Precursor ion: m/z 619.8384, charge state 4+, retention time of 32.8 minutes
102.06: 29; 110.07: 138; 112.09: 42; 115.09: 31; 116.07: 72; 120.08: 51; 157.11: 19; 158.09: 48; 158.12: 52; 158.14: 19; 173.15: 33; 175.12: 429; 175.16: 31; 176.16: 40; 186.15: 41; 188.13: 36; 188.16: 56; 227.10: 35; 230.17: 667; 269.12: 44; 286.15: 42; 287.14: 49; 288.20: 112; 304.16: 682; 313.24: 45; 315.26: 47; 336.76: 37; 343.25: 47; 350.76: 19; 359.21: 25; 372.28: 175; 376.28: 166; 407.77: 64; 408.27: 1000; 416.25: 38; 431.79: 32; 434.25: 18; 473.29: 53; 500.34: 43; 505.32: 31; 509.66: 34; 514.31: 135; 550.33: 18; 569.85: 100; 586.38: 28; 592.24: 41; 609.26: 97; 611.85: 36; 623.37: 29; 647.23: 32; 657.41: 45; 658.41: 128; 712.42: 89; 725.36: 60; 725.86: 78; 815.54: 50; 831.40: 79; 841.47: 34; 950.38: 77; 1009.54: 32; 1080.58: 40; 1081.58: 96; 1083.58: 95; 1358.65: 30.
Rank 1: [+229.1629]-IK[+229.1629]DPDAAK[+229.1629]PEDW[+3.9949]DER
Chance of being right: 0.90
Mods: a TMT 6/10/11-plex tag on the N-terminus, a TMT 6/10/11-plex tag on K2, a TMT 6/10/11-plex tag on K8 and oxidation to kynurenine on W12
Formula: C100[13C]12H177N24[15N]3O35
Calculated mass: 2475.3214 Da
Precursor error: +1.2 ppm
Explained intensity: 66%
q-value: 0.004
From protein: Calreticulin (Calr, P14211)
Protein's organism: Mus musculus
Residues whose order the peaks leave open: P4-D5, A6-K8, P9-D11, W12-D13
Labelled peaks:
102.06: 29 <E immonium>; 110.07: 138 <none>; 112.09: 42 <R-17 immonium>; 115.09: 31 <none>; 116.07: 72 <none>; 120.08: 51 <none>; 157.11: 19 <y1-18>; 158.09: 48 <y1-17>; 158.12: 52 <none>; 158.14: 19 <none>; 173.15: 33 <none>; 175.12: 429 <y1>; 175.16: 31 <none>; 176.16: 40 <none>; 186.15: 41 <none>; 188.13: 36 <none>; 188.16: 56 <none>; 227.10: 35 <PE internal>; 230.17: 667 <cleaved tag>; 269.12: 44 <none>; 286.15: 42 <y2-18>; 287.14: 49 <y2-17>; 288.20: 112 <none>; 304.16: 682 <y2>; 313.24: 45 <none>; 315.26: 47 <a1>; 336.76: 37 <none>; 343.25: 47 <b1>; 350.76: 19 <b2(2+)>; 359.21: 25 <none>; 372.28: 175 <none>; 376.28: 166 <none>; 407.77: 64 <none>; 408.27: 1000 <b3(2+)>; 416.25: 38 <none>; 431.79: 32 <none>; 434.25: 18 <none>; 473.29: 53 <K[+229.1629]D internal>; 500.34: 43 <AAK[+229.1629] internal>; 505.32: 31 <none>; 509.66: 34 <b8(3+)>; 514.31: 135 <b5(2+)>; 550.33: 18 <none>; 569.85: 100 <none>; 586.38: 28 <none>; 592.24: 41 <y4-17>; 609.26: 97 <y4>; 611.85: 36 <none>; 623.37: 29 <b11(3+)>; 647.23: 32 <PEDW[+3.9949]D internal>; 657.41: 45 <none>; 658.41: 128 <none>; 712.42: 89 <PDAAK[+229.1629] internal>; 725.36: 60 <y10(2+)>; 725.86: 78 <y10(2+) iso1>; 815.54: 50 <b3>; 831.40: 79 <y12(2+)>; 841.47: 34 <none>; 950.38: 77 <y7>; 1009.54: 32 <none>; 1080.58: 40 <none>; 1081.58: 96 <none>; 1083.58: 95 <none>; 1358.65: 30 <none>.

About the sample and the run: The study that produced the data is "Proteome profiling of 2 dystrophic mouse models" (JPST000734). The analysed material came from Mus musculus. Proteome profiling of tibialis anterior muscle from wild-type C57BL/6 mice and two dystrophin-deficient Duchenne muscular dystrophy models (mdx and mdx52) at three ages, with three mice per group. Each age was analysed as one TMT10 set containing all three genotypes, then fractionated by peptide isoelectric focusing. Experimental condition: strain: C57BL/6 background; material: tibialis anterior muscle; health: mixed: healthy and Duchenne muscular dystrophy models; multiplexed genotypes: wild type, mdx, mdx52 (3 mice each); fraction: IEF fraction 37. Digestion: trypsin. Measured on Q Exactive (HCD).